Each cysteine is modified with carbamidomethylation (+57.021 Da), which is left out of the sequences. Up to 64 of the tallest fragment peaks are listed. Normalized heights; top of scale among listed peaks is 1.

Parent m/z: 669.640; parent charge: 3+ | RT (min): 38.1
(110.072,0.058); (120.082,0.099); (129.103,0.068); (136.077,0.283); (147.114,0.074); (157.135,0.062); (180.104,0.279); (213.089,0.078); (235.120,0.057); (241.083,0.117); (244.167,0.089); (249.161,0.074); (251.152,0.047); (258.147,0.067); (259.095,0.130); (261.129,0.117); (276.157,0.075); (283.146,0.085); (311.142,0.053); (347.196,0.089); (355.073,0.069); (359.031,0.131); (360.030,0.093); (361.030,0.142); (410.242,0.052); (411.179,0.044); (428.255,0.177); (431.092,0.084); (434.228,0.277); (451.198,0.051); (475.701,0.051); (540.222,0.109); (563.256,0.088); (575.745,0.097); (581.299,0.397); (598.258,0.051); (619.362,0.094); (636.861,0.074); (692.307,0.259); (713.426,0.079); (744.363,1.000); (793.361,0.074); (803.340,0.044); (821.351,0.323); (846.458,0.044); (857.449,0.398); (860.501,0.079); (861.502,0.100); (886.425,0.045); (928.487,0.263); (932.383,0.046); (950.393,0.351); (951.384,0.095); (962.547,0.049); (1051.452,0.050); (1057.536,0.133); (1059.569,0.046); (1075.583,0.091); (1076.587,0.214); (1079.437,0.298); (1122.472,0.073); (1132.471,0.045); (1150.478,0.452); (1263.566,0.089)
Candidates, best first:
#1 YRNEEEEEAIYFSAEK	0.99
Elemental formula: C88H127N21O33
Theoretical neutral mass: 2005.8905 Da
Cleavages seen: 12 of 15
Source protein: Stromal interaction molecule 2 (STIM2, Q9P246)
Protein positions: 571-586
What each peak is:
  744.36 y6
  1150.48 b9
  857.45 y7
  581.30 y5
  950.39 b7
  821.35 b6
  1079.44 b8
  136.08 imm(Y)
  434.23 y4
  928.49 y8
  692.31 b5
  1057.54 y9
  259.10 internal EE
  241.08 internal EE-H2O
  540.22 b8^2
  120.08 imm(F)
  575.75 b9^2
  347.20 y3
  1263.57 b10
  563.26 y14^3
  283.15 internal YF-CO
  276.16 y2
  147.11 y1
  793.36 a6
  129.10 y1-H2O
  258.15 y2-H2O
  311.14 internal YF
  475.70 b7^2
  932.38 b7-H2O
  1132.47 b9-H2O
  803.34 b6-H2O
  411.18 b6^2

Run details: The sample was prepared from Homo sapiens. Fragmented using HCD.